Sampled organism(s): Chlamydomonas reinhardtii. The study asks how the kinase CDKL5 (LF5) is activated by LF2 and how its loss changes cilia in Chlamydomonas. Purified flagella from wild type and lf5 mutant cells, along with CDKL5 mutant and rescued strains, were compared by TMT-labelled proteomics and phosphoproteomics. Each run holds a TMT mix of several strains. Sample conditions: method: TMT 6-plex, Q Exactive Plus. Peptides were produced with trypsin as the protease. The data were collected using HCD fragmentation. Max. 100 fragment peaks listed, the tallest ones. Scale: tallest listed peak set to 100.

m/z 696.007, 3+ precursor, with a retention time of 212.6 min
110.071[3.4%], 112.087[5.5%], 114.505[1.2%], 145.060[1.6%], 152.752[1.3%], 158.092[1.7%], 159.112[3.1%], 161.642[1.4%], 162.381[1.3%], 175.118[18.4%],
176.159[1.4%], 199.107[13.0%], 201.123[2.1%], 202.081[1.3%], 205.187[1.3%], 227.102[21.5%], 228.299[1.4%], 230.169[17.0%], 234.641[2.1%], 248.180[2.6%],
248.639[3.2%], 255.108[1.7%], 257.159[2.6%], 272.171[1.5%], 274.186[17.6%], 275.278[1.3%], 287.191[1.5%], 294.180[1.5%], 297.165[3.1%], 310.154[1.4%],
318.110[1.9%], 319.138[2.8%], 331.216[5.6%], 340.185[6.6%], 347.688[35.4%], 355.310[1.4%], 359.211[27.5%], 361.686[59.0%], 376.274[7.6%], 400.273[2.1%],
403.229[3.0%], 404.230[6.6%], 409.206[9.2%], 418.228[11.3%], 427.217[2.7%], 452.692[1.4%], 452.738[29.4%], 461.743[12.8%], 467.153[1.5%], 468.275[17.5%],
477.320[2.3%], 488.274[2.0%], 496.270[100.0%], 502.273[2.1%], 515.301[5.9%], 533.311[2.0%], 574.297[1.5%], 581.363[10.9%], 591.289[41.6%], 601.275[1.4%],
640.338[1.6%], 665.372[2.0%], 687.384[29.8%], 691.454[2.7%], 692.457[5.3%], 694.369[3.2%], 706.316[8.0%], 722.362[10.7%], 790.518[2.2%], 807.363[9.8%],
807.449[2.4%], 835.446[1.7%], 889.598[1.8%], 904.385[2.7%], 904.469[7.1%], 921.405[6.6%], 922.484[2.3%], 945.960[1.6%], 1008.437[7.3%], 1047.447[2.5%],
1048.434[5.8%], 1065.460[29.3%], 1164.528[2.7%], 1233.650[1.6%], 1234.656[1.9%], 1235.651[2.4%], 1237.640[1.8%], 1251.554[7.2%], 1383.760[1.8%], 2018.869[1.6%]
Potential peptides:
1. (+229.16)-EHPELSVGSNTDGMEVR [0.99]
Calculated monoisotopic mass: 2085.0000 Da | Bonds covered: 15 of 16 | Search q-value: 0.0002 | Protein's organism: Chlamydomonas reinhardtii
Fragment ions:
H immonium 110.071
R-NH3 immonium 112.087
internal GS 145.060
y1-NH3 158.092
y1 175.118
internal PE-CO 199.107
internal LS 201.123
internal SN 202.081
internal PE 227.102
tag ion 230.169
b2++ 248.639
y2-NH3 257.159
y2 274.186
b3++ 297.165
internal GME 318.110
a1 331.216
internal PEL 340.185
b1 359.211
b4++ 361.686
y3 403.229
b5++ 418.228
internal PELS 427.217
y8-NH3++ 452.692
b6-H2O++ 452.738
b6++ 461.743
a2 468.275
b2 496.270
b7-H2O++ 502.273
b9-H2O++ 574.297
y5 591.289
a4 694.369
y6 706.316
b4 722.362
y7 807.363
a5 807.449
b5 835.446
y8-NH3 904.385
b6-H2O 904.469
y8 921.405
b6 922.484
y9 1008.437
y10-H2O 1047.447
y10-NH3 1048.434
y10 1065.460
y11 1164.528
y12 1251.554